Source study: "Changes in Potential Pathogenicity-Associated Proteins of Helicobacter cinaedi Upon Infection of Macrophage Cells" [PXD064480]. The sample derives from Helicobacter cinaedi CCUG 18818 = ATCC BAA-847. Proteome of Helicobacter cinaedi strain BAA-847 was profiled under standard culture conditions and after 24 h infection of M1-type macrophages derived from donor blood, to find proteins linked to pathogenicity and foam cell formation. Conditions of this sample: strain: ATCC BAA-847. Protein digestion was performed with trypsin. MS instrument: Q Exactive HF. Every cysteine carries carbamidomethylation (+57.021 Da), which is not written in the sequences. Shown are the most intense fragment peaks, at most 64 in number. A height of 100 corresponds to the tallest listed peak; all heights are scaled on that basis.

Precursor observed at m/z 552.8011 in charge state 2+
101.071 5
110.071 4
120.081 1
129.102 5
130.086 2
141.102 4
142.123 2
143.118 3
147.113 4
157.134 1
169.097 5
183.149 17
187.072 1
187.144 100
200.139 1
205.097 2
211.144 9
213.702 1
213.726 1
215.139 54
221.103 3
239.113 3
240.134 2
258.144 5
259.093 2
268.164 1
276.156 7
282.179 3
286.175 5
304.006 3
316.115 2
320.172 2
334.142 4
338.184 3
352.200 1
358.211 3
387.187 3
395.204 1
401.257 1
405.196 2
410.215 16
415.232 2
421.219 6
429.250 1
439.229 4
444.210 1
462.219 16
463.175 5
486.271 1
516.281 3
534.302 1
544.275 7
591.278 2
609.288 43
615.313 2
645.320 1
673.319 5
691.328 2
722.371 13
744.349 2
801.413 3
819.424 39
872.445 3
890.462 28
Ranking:
* TLAPIFGEEK: almost certain, 99%
Calculated mass: 1103.5863 Da
Error: +1.2 ppm
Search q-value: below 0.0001
Order not fixed by the main ion series: T1-L2
Interpreted peaks:
a_2+	187.14
b_2+	215.14
y_5+	609.29
y_7+	819.42
y_8+	890.46
internal PI-CO	183.15
y_4+	462.22
y_7++	410.22
y_6+	722.37
internal PI	211.14
y_2+	276.16
internal PIFGE	544.28
y_2-H2O+	258.14
internal PIFGEE	673.32
b_3+	286.18
internal AP	169.10
y_1-H2O+	129.10
internal AP-CO	141.10
internal FGE	334.14
y_1+	147.11
internal PIF	358.21
internal LAP	282.18
y_8-H2O+	872.45
y_3-H2O+	387.19
y_7-H2O+	801.41
y_3+	405.20
y_5-H2O+	591.28
internal FG	205.10
internal PIFG	415.23
internal EE	259.09
internal GEE	316.12
y_1-NH3+	130.09
b_3-H2O+	268.16
internal GE	187.07
y_4-H2O+	444.21
imm. F	120.08
internal APIF	429.25